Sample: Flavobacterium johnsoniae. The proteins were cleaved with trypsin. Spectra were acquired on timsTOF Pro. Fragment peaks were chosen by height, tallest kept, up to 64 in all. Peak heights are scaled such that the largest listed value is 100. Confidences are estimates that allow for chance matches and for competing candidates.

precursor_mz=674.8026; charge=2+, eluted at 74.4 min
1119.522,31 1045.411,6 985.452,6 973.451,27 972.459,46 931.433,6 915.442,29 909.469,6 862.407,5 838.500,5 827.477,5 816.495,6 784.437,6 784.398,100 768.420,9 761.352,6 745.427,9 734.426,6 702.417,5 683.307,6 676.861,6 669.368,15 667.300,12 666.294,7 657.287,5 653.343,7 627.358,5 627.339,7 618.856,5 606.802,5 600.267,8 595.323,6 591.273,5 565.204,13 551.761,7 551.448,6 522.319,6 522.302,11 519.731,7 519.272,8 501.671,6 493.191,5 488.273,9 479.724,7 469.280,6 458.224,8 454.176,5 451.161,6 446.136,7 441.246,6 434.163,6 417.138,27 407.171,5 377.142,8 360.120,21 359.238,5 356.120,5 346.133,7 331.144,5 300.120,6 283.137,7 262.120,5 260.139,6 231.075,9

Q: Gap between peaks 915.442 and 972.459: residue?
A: gap=57.017; residue=glycine (G); residue mass=57.021

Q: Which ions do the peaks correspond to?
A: 359.24 [y3]; 360.12 [b3-NH3]; 377.14 [b3]; 417.14 [b4-NH3]; 434.16 [b4]; 451.16 [int(FGMD)]; 458.22 [y7^2]; 522.30 [y4]; 551.76 [y9-NH3^2]; 565.20 [b5]; 666.29 [precursor-NH3^2]; 669.37 [y5]; 784.40 [y6]; 915.44 [y7]; 972.46 [y8]; 1119.52 [y9]

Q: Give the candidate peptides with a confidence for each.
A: DNFGMDFYALR
Estimated probability: 99%

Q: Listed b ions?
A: b3, b4 and b5.